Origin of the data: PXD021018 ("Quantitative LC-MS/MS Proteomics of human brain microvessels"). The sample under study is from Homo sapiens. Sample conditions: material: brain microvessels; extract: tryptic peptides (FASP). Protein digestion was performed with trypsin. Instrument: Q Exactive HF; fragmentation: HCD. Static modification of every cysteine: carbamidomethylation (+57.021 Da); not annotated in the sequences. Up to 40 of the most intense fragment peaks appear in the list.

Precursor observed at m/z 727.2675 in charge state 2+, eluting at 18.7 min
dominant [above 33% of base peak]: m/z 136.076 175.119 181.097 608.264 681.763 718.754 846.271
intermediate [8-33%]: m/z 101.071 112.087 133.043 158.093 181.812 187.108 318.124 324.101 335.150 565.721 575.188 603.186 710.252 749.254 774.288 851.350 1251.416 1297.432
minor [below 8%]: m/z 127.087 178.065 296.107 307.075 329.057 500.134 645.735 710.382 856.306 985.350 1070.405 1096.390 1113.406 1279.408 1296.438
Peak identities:
101.07	immonium Q
112.09	immonium R-NH3
133.04	immonium C(cam)
136.08	immonium Y
158.09	y1-NH3
175.12	y1
296.11	a2
318.12	y2-NH3
324.10	b2
335.15	y2
565.72	y8++
575.19	a4
603.19	b4
608.26	y4
645.74	y9++
718.75	parent-NH3++
846.27	b6
851.35	y6
985.35	y7-NH3
1113.41	y8-NH3
1251.42	a9
1279.41	b9
Leading candidate: YCQEQDLCCR and a sodium ion in place of a proton (+21.982 Da), position not fixed by the fragments (confidence 90%)
Source protein: Tubulointerstitial nephritis antigen-like (TINAGL1, Q9GZM7); Organism: Homo sapiens